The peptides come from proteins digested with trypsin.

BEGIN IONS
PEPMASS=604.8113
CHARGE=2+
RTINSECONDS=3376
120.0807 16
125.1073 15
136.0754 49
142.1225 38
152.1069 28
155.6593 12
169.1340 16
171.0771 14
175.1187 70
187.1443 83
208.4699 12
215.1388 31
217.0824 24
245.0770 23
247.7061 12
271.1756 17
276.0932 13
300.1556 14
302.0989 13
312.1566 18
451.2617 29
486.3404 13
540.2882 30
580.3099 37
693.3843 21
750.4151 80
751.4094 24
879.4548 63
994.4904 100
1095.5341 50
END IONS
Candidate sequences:
- LTDEGIEYLR (0.99)
Chemical formula: C53H85N13O19 | Calculated mass: 1207.6085 Da | Error: -0.3 ppm | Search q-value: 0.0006 | Order taken from the database: Y8-L9
Peak labels: 175.1187 = y1, 451.2617 = y3, 580.3099 = y4, 693.3843 = y5, 750.4151 = y6, 879.4548 = y7, 994.4904 = y8, 1095.5341 = y9, 215.1388 = b2, 271.1756 = y2-NH3, 312.1566 = b3-H2O, 187.1443 = a2, 217.0824 = TD internal, 245.0770 = DE internal, 300.1556 = EGI internal, 302.0989 = DEG internal, 136.0754 = Y immonium